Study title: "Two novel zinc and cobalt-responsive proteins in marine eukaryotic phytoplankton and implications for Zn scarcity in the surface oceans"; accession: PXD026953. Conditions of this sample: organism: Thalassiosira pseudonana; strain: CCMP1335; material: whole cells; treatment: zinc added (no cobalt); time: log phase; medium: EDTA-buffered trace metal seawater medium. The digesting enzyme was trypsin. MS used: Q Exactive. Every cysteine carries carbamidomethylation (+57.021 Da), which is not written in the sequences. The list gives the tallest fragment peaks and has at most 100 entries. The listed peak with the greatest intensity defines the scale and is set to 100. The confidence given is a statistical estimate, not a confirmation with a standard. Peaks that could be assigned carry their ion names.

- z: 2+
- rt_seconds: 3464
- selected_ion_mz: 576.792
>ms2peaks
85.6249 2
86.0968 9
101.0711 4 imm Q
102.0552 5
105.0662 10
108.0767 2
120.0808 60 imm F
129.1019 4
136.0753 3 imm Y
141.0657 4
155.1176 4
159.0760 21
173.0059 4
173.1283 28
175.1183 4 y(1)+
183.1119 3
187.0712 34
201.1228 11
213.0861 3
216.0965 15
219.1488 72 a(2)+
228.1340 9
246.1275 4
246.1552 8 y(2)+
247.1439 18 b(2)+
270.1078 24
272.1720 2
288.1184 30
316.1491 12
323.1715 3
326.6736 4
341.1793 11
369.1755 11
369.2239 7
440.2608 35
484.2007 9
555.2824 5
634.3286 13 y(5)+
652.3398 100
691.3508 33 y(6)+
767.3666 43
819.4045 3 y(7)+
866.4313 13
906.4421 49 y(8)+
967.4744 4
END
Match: FVSQGPYQAR (confidence 0.99)
Modifications: none
Formula: C52H77N15O15
Matched intensity: 35%
Cleavages seen: 6 of 9
Measured neutral mass: 1151.569 Da
Residues whose order the peaks leave open: F1-V2, P6-Q8
Probable co-eluting peptide: GETVDPDAPRP, 2+, precursor 577.28. Ions: b(2)+ 187.07, y(2)+ 272.17, b(3)+ 288.12, y(3)+ 369.22, y(4)+ 440.26, y(5)+ 555.28, y(6)+ 652.34, y(7)+ 767.37, y(8)+ 866.43, y(9)+ 967.47